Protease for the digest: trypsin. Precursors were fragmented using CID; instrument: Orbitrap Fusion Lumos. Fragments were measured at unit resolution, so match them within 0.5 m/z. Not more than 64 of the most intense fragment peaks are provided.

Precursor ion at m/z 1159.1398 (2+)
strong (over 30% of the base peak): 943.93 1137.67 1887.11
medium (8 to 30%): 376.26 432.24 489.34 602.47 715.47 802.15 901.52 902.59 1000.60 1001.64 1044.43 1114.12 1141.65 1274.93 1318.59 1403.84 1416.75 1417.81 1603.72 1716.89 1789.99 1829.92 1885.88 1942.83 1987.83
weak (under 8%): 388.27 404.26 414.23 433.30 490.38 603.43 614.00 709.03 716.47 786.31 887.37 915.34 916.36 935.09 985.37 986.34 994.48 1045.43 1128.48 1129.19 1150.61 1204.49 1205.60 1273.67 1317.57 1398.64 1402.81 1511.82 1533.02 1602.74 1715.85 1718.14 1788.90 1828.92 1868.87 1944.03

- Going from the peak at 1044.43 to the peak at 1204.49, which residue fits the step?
  The distance between the peaks is 160.06, which fits the residue mass of cysteine (C) with carbamidomethylation, 160.03.

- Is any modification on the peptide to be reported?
  The answer is yes: a TMT 6/10/11-plex tag on the N-terminus, carbamidomethylation on C5, carbamidomethylation on C8 and a TMT 6/10/11-plex tag on K15.

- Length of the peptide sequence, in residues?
  It contains 15 residues.

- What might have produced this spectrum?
  (tmt)-TTPPC(cam)EEC(cam)IVWLLLK(tmt) (99%)

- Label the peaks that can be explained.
  376.26 (y1+); 404.26 (a2+); 414.23 (b2-H2O+); 432.24 (b2+); 433.30 (b2+ 13C); 489.34 (y2+); 490.38 (y2+ 13C); 602.47 (y3+); 603.43 (y3+ 13C); 715.47 (y4+); 716.47 (y4+ 13C); 786.31 (b5+); 887.37 (a6+); 901.52 (y5+); 915.34 (b6+); 916.36 (b6+ 13C); 943.93 (y13++); 1000.60 (y6+); 1044.43 (b7+); 1045.43 (b7+ 13C); 1204.49 (b8+); 1273.67 (y8+); 1317.57 (b9+); 1398.64 (b10-H2O+); 1402.81 (y9+); 1416.75 (b10+); 1602.74 (b11+); 1715.85 (b12+); 1788.90 (y12+); 1828.92 (b13+); 1868.87 (y13-NH3+); 1885.88 (y13+)

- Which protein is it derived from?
  Carbonic anhydrase 3 (Ca3, P16015), residues 198 to 212.

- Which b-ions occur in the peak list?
  b2, b5, b6, b7, b8, b9, b10, b11, b12 and b13.

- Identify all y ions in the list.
  y1, y2, y3, y4, y5, y6, y8, y9, y12 and y13.